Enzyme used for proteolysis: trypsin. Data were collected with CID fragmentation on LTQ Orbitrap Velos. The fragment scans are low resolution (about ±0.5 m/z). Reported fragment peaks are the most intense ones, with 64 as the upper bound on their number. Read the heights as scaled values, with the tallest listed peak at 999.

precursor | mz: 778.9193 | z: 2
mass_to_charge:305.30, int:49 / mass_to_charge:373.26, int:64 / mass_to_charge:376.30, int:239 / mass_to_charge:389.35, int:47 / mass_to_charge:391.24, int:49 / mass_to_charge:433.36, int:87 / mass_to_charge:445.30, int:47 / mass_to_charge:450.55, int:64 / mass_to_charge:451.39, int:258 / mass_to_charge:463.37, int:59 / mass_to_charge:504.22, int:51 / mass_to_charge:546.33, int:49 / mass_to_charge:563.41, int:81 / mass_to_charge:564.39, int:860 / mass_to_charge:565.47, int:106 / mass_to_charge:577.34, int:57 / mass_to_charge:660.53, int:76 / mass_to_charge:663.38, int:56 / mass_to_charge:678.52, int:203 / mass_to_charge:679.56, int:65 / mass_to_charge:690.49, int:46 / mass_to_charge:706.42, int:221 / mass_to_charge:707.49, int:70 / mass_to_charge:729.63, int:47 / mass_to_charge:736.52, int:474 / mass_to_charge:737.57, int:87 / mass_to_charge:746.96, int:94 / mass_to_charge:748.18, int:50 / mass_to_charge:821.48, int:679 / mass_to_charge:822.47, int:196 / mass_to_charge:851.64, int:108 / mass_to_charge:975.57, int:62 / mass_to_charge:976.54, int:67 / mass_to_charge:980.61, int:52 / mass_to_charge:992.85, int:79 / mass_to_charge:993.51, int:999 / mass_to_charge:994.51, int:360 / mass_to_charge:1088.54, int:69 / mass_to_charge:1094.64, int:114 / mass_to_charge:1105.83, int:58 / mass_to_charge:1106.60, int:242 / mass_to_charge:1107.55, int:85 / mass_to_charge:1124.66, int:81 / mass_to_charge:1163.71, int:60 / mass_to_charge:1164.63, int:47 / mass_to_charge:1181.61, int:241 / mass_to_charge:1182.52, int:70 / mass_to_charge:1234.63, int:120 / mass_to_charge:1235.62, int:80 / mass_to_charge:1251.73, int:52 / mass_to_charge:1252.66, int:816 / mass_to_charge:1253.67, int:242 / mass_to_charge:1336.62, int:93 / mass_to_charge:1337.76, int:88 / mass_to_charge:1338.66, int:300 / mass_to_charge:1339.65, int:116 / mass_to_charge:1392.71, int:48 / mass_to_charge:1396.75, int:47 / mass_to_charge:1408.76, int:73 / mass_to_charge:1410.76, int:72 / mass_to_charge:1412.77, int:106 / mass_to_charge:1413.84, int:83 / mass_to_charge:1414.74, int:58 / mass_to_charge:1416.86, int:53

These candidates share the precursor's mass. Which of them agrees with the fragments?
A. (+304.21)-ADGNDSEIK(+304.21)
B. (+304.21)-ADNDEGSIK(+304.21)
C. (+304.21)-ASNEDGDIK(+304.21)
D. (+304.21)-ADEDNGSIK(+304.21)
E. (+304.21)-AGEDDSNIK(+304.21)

Answer: C ((+304.21)-ASNEDGDIK(+304.21)). Match counts for b and y ions: 6 for A, 6 for B, 15 for C, 7 for D and 9 for E.

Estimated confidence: 99%
Peak identities:
ion	m/z
y1	451.39
y2	564.39
y4	736.52
y5	851.64
y6	980.61
y7	1094.64
y8	1181.61
b1	376.30
b2	463.37
b3	577.34
b4	706.42
b5	821.48
b7	993.51
b8	1106.60
y1-H2O	433.36
y8-H2O	1163.71
b2-H2O	445.30
b7-H2O	975.57
b7-NH3	976.54
b8-H2O	1088.54
y2 isotope	565.47
b4 isotope	707.49
y4 isotope	737.57
b5 isotope	822.47
b7 isotope	994.51
b8 isotope	1107.55
y8 isotope	1182.52